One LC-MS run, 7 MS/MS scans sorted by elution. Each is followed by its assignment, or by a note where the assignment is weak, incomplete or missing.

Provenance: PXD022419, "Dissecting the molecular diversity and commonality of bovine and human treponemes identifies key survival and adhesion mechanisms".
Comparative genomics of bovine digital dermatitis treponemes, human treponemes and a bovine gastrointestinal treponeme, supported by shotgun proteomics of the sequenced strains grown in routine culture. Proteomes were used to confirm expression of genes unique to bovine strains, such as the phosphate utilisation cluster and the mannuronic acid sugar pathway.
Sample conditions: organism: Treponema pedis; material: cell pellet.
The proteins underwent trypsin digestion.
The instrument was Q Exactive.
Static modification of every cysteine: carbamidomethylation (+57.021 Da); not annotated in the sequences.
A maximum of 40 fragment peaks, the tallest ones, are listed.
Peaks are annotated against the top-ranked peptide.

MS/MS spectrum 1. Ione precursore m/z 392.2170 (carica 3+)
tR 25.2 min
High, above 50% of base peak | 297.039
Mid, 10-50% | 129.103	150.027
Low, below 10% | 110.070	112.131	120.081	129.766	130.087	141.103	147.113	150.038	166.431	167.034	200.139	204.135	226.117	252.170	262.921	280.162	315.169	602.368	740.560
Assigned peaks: no ion series assigned
Suggested sequence: unassigned

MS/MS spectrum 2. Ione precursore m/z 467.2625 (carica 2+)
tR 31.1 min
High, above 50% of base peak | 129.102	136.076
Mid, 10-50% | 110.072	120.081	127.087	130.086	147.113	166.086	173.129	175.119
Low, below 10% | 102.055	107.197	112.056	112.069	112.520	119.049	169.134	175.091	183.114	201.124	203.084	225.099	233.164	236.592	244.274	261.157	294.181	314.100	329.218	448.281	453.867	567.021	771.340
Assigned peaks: no ion series assigned
Suggested sequence: not identified

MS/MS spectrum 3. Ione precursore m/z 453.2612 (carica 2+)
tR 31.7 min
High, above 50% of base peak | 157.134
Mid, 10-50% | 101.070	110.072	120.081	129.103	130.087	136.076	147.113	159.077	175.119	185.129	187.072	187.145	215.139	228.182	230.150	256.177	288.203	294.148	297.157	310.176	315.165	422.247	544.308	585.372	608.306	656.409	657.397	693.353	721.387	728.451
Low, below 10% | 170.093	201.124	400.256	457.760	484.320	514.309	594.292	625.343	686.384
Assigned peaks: 147.113 = y(1) +K, 294.148 = y(2) +M[Oxidation], 608.306 = y(6), 721.387 = y(7) +L, 185.129 = b(2) +AI, 129.103 = y(1)-18, 130.087 = y(1)-17, 230.150 = y(2)-64, 544.308 = y(6)-64, 657.397 = y(7)-64, 157.134 = a(2), 315.165 = internal-LGGS
Suggested sequence: AILGGSIM[Oxidation]K
Assignment confidence: 75%

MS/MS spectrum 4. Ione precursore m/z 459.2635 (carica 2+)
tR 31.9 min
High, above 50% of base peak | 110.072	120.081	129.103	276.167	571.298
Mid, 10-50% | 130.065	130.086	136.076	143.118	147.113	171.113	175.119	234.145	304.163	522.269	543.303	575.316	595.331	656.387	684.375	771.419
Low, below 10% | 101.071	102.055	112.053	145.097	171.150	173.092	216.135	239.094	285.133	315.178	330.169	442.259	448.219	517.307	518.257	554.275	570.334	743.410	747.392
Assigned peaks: 147.113 = y(1) +K, 234.145 = y(2) +S, 442.259 = b(3) +RVW, 571.298 = b(4) +E, 684.375 = b(5) +L, 771.419 = b(6) +S, 129.103 = y(1)-18, 130.086 = y(1)-17, 216.135 = y(2)-18, 743.410 = y(6)-18, 554.275 = b(4)-17, 543.303 = a(4), 656.387 = a(5), 330.169 = internal-ELS, 102.055 = E immonium
Suggested sequence: RVWELSK
Assignment confidence: 75%

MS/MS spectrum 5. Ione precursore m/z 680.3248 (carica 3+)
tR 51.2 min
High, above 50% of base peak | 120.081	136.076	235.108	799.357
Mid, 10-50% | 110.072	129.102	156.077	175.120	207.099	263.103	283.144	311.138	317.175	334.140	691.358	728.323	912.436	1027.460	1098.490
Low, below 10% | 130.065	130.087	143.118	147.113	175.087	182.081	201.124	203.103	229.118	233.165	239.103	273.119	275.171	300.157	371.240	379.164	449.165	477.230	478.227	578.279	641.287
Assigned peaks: 147.113 = y(1) +K, 275.171 = y(3) +GA, 477.230 = y(5) +SD, 578.279 = y(6) +T, 691.358 = y(7) +L, 129.102 = y(1)-18, 130.087 = y(1)-17, 201.124 = y(2)-17, 136.076 = Y immonium
Suggested sequence: GGKPMDGQWYEVLTSDGAK
Assignment confidence: 90%
Elemental formula: C89H135N23O30S; Error: +2.9 ppm; Bonds covered: 5 of 18
Likely co-fragmented peptide: DFADLASYSTDR, 2+, precursor 680.81. Ions: 175.120 = y(1), 263.103 = b(2), 334.140 = b(3), 449.165 = b(4), 478.227 = y(4), 641.287 = y(5), 728.323 = y(6), 799.357 = y(7), 912.436 = y(8)

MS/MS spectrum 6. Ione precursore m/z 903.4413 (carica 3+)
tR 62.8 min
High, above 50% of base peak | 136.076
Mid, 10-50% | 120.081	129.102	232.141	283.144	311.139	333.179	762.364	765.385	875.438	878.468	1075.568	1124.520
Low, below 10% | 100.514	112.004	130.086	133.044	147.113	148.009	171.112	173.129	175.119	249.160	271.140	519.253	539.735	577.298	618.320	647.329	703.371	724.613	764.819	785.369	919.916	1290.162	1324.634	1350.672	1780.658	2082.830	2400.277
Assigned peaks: 175.119 = y(1) +R, 232.141 = y(2) +G, 519.253 = y(5) +ATD, 618.320 = y(6) +V, 765.385 = y(7) +F, 878.468 = y(8) +I, 311.139 = b(2) +YF, 283.144 = a(2), 171.112 = internal-VA, 271.140 = internal-NGV, 120.081 = F immonium, 136.076 = Y immonium
Suggested sequence: YFMNGVYIENKEDNLIFVATDGR
Assignment confidence: 90%
Elemental formula: C122H182N30O38S; Error: +2.5 ppm; Bonds covered: 7 of 22

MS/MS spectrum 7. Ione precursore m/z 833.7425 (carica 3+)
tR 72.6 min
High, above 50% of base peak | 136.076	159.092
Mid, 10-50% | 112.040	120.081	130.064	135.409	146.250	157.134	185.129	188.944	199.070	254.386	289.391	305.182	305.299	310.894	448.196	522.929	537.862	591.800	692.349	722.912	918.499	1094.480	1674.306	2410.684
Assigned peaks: 305.182 = y(3) +SAK, 692.349 = y(7), 918.499 = y(9) +LI, 185.129 = b(2) +AI, 157.134 = a(2), 136.076 = Y immonium, 159.092 = W immonium
Suggested sequence: AIEASSGTSDEALYWLIMANASAK
Assignment confidence: 60%